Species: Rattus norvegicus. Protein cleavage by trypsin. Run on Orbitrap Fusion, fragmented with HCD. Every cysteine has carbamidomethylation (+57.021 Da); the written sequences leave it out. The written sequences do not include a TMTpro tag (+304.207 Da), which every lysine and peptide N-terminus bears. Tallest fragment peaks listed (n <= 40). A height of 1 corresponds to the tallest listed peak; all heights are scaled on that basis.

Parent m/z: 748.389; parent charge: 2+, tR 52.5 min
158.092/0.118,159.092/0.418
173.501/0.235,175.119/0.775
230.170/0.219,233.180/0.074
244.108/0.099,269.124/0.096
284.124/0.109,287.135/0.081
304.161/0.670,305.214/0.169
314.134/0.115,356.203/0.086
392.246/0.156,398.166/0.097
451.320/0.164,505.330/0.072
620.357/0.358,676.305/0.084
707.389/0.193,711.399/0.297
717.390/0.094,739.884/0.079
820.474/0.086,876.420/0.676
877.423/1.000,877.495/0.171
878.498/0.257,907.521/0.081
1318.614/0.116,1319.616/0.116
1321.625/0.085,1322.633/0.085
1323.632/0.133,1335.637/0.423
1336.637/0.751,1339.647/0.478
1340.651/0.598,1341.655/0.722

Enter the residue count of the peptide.
Length: 10 residues.

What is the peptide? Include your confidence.
1. SLDSLGWEER (prob. 0.99)

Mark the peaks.
158.092: y1-17, 159.092: imm(W), 175.119: y1, 287.135: y2-17, 304.161: y2, 305.214: intact tag, 392.246: b1, 505.330: b2, 620.357: b3, 676.305: y5, 707.389: b4, 820.474: b5, 876.420: y7, 877.495: b6